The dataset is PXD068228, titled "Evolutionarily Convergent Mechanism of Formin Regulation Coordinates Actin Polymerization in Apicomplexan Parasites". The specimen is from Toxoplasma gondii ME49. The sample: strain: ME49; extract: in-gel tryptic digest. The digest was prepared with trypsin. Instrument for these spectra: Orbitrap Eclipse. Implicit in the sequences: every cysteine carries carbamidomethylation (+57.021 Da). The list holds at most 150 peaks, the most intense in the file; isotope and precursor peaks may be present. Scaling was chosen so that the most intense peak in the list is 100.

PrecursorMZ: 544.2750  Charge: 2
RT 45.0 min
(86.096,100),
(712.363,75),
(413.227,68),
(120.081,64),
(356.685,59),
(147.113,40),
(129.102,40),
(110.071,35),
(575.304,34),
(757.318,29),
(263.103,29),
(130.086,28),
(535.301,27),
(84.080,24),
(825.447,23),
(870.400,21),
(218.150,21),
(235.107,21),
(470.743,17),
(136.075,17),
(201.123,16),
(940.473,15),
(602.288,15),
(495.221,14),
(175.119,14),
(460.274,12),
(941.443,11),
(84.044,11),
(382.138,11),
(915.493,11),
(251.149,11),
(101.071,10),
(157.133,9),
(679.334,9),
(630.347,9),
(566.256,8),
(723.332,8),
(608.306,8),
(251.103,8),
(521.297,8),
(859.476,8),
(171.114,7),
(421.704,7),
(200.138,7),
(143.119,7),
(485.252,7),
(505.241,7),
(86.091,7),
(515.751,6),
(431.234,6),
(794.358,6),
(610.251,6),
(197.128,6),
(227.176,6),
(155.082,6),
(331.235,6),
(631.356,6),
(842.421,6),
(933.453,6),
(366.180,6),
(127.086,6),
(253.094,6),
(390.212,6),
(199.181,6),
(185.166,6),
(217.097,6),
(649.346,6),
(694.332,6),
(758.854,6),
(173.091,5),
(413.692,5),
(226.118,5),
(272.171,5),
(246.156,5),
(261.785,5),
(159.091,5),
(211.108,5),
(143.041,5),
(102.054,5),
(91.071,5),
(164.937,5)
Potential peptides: {"FDIHDELAK": "confident"}
PTMs: none
Molecular formula: C49H74N12O16
Bonds covered: 8 of 8
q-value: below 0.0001
Taxon: Toxoplasma gondii
Interpreted peaks: Imm-E-H2O at 84.044, Imm-K-NH3 at 84.080, Imm-L/I at 86.096, Imm-E at 102.054, Imm-H at 110.071, Imm-F at 120.081, y1-H2O at 129.102, y1-NH3 at 130.086, y1 at 147.113, y2-H2O at 200.138, y2-NH3 at 201.123, y2 at 218.150, a2 at 235.107, int(IH) at 251.149, int(HD) at 253.094, b2 at 263.103, y3 at 331.235, y6++ at 356.685, int(DIH) at 366.180, int(HDE) at 382.138, y7++ at 413.227, y4 at 460.274, y8++ at 470.743, int(IHDE) at 495.221, y5 at 575.304, y6 at 712.363, b6 at 757.318, y7 at 825.447, b7 at 870.400, y8 at 940.473, b8 at 941.443